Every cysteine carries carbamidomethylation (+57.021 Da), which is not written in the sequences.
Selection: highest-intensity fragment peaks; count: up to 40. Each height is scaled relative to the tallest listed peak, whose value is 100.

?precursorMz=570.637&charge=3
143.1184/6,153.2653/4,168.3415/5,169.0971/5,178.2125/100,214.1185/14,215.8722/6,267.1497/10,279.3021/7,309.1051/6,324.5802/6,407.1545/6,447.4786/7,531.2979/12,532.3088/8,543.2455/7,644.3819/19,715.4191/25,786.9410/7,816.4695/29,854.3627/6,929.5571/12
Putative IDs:
* VNFGTDFLTAIK(gg)NR - probable, 90%
Modifications: a diglycine remnant of ubiquitin on K12; Elemental formula: C76H120N22O23; Theoretical neutral mass: 1708.8897 Da; Share of listed intensity explained: 36%; Bonds covered: 6 of 13; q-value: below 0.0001; From protein: Tubulin-specific chaperone E (TBCE, Q15813); Measured neutral mass: 1708.889 Da; Order not fixed by the main ion series: V1-N2, F3-F7, K12-R14
Fragment matches:
816.47 y6
715.42 y5
644.38 y4
214.12 b2
531.30 y3
929.56 y7

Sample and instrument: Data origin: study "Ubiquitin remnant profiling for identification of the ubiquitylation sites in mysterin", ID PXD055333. Sample source (organism): Homo sapiens. The sample: strain: HEK293T; material: cells; genotype: mysterin RING finger mutant (H4014N) overexpression; extract: K-ε-GG ubiquitin remnant peptide enrichment. Peptides were produced with trypsin as the protease. MS/MS on Orbitrap Fusion Lumos, fragmentation by HCD.